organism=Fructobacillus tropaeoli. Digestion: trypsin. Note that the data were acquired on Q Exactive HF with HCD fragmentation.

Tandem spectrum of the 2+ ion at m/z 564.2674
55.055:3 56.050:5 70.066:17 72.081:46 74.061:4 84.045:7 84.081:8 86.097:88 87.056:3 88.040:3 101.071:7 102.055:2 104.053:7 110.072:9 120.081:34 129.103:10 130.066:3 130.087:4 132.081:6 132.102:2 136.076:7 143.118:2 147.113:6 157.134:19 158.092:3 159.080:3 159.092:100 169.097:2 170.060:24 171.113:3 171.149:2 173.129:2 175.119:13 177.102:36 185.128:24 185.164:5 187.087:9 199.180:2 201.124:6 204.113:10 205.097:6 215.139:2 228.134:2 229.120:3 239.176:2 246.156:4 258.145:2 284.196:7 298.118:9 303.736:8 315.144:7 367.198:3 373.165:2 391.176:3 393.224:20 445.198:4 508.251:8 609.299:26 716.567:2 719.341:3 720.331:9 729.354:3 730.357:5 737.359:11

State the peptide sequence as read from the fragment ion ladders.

A neutral mass of 1126.520 Da follows from the precursor at m/z 564.2674 with charge 2+.

From a start of water plus a proton (19.018), the y ions read from the C-terminal end:
y1 175.119: +156.101 = R
y2 246.156: +71.037 = A
y3 393.224: +147.068 = F
y4 508.251: +115.027 = D
y5 609.299: +101.048 = T
y6 737.359: +128.060 = Q
Delta mass, final y ion to intact peptide (MH+): 390.17 = an open gap

b ions, from the N-terminus, starting at a proton (1.007):
b2 205.097: +204.090 = possibly F + G (order not shown)
b3 391.176: +186.079 = W

Sequence with mass gaps: (204.090 Da)WQTDFAR.

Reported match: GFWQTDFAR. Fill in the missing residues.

Gap 204.090 -> GF (204.090)
Calculated mass 1126.520 Da; observed 1126.520 Da.

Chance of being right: 0.99
Peak identities: 74.061 -> T immonium, 84.045 -> Q-NH3 immonium, 88.040 -> D immonium, 101.071 -> Q immonium, 120.081 -> F immonium, 158.092 -> y1-NH3, 159.092 -> W immonium, 175.119 -> y1, 177.102 -> a2, 187.087 -> b2-H2O, 205.097 -> b2, 246.156 -> y2, 315.144 -> internal-WQ, 373.165 -> b3-H2O, 391.176 -> b3, 393.224 -> y3, 508.251 -> y4, 609.299 -> y5, 719.341 -> y6-H2O, 720.331 -> y6-NH3, 737.359 -> y6